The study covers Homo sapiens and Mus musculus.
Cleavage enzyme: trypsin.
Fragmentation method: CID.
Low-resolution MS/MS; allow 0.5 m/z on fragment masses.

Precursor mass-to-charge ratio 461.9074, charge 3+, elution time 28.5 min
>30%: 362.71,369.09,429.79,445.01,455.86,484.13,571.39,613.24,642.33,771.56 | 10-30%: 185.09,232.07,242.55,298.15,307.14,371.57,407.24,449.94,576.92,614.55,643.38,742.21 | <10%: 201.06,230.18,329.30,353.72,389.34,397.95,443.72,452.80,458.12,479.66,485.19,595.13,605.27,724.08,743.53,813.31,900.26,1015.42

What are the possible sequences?
(tmt)-VELAEEDHGR - very strong

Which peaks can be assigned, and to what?
b3 (571.39); precursor-18^3+ (455.86); b4 (642.33); y5 (613.24); y3 (369.09); y6-18^2+ (362.71); y4 (484.13); y5-18^2+ (298.15); y6 (742.21); y2 (232.07); y7^2+ (407.24); y3^2+ (185.09); y6^2+ (371.57); b8^2+ (576.92); y4^2+ (242.55); b4 isotope (643.38); y5^2+ (307.14); b7 (1015.42); b2 (458.12); b1 (329.30); y5-18 (595.13); b9^2+ (605.27); y7 (813.31); y4 isotope (485.19)

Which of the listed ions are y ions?
y2, y3, y4, y5, y6 and y7.